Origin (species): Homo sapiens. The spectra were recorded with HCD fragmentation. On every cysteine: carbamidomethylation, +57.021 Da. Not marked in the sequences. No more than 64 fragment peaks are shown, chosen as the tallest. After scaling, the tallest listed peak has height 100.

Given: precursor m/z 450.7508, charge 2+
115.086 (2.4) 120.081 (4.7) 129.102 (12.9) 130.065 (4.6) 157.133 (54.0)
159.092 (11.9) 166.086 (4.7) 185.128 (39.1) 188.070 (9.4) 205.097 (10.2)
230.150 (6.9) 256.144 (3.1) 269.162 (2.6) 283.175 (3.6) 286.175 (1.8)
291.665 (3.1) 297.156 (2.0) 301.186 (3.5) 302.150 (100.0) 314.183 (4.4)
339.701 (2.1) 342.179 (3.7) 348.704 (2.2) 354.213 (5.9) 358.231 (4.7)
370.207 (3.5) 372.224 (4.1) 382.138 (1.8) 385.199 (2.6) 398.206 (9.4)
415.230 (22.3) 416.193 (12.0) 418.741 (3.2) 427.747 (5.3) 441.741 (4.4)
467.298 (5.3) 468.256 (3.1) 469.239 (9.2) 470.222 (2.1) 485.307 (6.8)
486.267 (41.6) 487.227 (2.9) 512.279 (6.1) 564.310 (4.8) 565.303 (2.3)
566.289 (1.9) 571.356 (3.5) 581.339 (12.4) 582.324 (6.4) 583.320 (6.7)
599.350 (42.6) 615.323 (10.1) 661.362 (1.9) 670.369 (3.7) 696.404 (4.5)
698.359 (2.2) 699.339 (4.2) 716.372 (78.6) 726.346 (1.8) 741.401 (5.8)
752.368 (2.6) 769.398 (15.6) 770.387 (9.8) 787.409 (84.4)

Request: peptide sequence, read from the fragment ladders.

Since the precursor at m/z 450.7508 has charge 2+, its neutral mass is 899.487 Da.

Series: y; read from: C-terminus; start: water plus a proton (19.018):
y1 205.097: +186.079 = W
y2 302.150: +97.053 = P
y3 416.193: +114.043 = N
y4 487.227: +71.034 = A
y5 615.323: +128.096 = K
y6 716.372: +101.049 = T
y7 787.409: +71.037 = A
From the end of the y ladder to the whole peptide (MH+): 113.09 = L/I

Stepping through the b ions from the N-terminus, beginning from a proton (1.007):
b2 185.128: +184.121 = a gap (could be A + L/I, in either order)
b3 286.175: +101.047 = T
b5 485.307: +199.132 = a gap (could be A + K, in either order)
b6 599.350: +114.043 = N
b7 696.404: +97.054 = P
The last b ion falls 186.08 short of MH+ minus water, which corresponds to W

The matched peptide reads IATKANPW and has a calculated mass of 899.487 Da. The steps do not tell L from I, so the letters chosen there are not shown by the ladders.

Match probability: 0.99
Marked peaks:
| m/z | ion |
|---|---|
| 302.150 | y(2) |
| 787.409 | y(7) |
| 716.372 | y(6) |
| 157.133 | a(2) |
| 599.350 | b(6) |
| 185.128 | b(2) |
| 415.230 | internal TKAN |
| 769.398 | y(7)-H2O |
| 581.339 | b(6)-H2O |
| 416.193 | y(3) |
| 159.092 | imm(W) |
| 205.097 | y(1) |
| 615.323 | y(5) |
| 770.387 | y(7)-NH3 |
| 230.150 | internal TK |
| 485.307 | b(5) |
| 582.324 | b(6)-NH3 |
| 467.298 | b(5)-H2O |
| 696.404 | b(7) |
| 441.741 | prec-H2O(2+) |
| 314.183 | internal KAN |
| 699.339 | y(6)-NH3 |
| 372.224 | internal ATKA |
| 283.175 | internal ATK-H2O |
| 571.356 | a(6) |
| 301.186 | internal ATK |
| 291.665 | b(6)-NH3(2+) |
| 487.227 | y(4) |
| 385.199 | y(7)-H2O(2+) |
| 698.359 | y(6)-H2O |
| 348.704 | b(7)(2+) |
| 339.701 | b(7)-H2O(2+) |
| 286.175 | b(3) |